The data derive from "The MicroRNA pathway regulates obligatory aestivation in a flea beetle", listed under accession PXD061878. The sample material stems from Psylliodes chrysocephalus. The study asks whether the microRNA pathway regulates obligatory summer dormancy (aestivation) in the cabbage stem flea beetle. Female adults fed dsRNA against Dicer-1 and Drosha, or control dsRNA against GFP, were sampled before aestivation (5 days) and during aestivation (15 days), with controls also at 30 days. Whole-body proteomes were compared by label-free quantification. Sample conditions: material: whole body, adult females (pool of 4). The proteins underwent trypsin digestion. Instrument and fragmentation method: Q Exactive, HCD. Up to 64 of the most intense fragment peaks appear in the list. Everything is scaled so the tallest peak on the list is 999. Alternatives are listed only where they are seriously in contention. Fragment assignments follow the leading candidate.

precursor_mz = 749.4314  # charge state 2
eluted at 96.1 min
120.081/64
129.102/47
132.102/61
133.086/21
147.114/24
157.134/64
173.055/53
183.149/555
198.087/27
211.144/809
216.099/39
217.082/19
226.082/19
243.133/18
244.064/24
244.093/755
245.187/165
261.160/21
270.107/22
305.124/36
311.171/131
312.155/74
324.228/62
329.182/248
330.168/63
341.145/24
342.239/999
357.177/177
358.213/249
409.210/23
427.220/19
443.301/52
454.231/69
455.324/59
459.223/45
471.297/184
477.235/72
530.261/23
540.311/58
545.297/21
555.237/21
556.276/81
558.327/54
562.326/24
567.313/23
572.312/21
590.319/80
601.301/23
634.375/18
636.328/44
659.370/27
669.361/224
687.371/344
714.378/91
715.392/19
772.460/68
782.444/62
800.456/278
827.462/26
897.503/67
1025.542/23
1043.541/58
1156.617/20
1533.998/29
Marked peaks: 120.081: imm. F, 132.102: y1, 173.055: b2, 216.099: a3, 226.082: b3-H2O, 244.093: b3, 245.187: y2, 312.155: LSE-H2O internal, 324.228: y3-H2O, 329.182: a4, 330.168: LSE internal, 342.239: y3, 357.177: b4, 358.213: PIF internal, 427.220: SEIP internal, 454.231: b5, 455.324: y4, 471.297: IPIF internal, 477.235: FLSE internal, 558.327: PIFLS internal, 567.313: b6, 687.371: PIFLSE internal, 714.378: b7, 827.462: b8, 1043.541: b10, 1156.617: b11
Rank 1: GDAIPIFLSEIPLL, 0.99
Mods: none
Monoisotopic mass: 1496.8490 Da
Intensity explained: 56%
Protein: Acetyl-CoA hydrolase (PSYICH_LOCUS1176, A0A9P0CIF1)
Protein positions: 133-146
Observed mass: 1496.848 Da
Specificity: one end was not made by the enzyme